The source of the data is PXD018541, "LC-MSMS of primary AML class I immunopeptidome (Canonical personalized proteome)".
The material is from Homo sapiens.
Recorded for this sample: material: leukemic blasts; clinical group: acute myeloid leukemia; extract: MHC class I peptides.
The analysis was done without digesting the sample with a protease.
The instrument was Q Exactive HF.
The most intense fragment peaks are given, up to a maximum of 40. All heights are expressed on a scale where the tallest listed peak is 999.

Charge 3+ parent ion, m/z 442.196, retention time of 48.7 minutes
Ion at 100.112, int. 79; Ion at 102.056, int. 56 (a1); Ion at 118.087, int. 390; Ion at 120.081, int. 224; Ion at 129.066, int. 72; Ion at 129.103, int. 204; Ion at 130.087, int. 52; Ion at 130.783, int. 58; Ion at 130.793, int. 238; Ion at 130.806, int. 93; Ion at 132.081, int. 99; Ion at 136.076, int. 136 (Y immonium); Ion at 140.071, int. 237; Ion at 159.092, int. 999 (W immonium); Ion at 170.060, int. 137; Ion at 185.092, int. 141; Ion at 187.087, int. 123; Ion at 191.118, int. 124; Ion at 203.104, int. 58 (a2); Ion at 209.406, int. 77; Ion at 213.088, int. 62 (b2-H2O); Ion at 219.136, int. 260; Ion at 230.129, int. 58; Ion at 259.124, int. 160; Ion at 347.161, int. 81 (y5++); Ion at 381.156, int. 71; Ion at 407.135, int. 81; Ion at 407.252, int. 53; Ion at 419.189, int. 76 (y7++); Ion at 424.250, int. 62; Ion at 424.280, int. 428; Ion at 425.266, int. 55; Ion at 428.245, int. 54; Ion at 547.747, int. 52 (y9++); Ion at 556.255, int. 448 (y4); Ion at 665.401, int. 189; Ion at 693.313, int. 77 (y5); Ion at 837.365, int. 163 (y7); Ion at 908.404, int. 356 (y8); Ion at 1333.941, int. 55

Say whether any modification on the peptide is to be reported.
No, there is none to report.

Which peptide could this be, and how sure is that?
ETWAGSHSMRY (confidence 99%)

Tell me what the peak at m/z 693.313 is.
The signal at m/z 693.313 is annotated y5: the last 5 residues (HSMRY), charge 1+.

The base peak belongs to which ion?
m/z 159.092 is due to W immonium, that is, the immonium ion of tryptophan.

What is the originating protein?
HLA class I histocompatibility antigen, B alpha chain (HLA-B, P01889), residues 21 to 31 (shared; other genes: 1).

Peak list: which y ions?
y4, y5, y7, y8 and y9.